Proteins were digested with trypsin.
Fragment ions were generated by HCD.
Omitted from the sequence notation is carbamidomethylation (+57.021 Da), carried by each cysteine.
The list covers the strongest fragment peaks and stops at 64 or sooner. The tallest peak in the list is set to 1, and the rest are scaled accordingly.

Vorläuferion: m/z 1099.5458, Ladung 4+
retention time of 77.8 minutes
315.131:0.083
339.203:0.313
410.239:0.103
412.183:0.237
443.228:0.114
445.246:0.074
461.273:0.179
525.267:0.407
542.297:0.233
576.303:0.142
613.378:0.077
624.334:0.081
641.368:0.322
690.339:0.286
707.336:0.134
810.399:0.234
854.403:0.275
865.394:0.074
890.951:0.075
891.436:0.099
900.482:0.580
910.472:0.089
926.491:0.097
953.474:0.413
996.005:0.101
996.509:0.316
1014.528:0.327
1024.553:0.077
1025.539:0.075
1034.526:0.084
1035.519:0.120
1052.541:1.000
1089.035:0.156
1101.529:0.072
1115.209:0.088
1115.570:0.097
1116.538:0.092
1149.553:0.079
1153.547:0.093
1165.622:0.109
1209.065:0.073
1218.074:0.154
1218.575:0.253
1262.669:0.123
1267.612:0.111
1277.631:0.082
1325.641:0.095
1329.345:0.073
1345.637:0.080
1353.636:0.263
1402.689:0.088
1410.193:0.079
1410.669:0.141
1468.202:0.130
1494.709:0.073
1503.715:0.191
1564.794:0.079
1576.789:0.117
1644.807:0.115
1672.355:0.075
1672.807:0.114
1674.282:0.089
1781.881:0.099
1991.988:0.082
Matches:
  GPQEPPTFVVPLQADLGDVEEGEPIHLECQVNPINDNSLK: probable, 90%
Calculated mass: 4394.1376 Da
Intensity explained: 72%
Bond coverage: 18 of 39
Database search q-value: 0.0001
Stretches of unproven order: G1-E4, P5-T7, P11-L12, Q13-D15, G17-D18, G22-E23, P24-V31, P33-I34, N37-K40
Fragment ions:
1052.541,b10
900.482,y8
953.474,b9
525.267,internal PLQAD
1014.528,y9
641.368,internal PPTFVV
996.509,y9-H2O
339.203,internal PLQ
690.339,y6
854.403,b8
1353.636,y24++
1218.575,y21++ 13C
412.183,b4
542.297,internal PPTFV
461.273,y4
1089.035,y19++
1218.074,y21++
576.303,y5
707.336,b7
1262.669,b12
1035.519,b10-NH3
1576.789,b15
443.228,internal PPTF
1267.612,y22++
410.239,internal PLQA
996.005,y17++
1153.547,y20++
1115.209,y30+++
1034.526,b10-H2O
315.131,internal QAD
1410.193,y25++
1024.553,a10
445.246,internal PTFV
1209.065,y21-H2O++
1494.709,y27-NH3++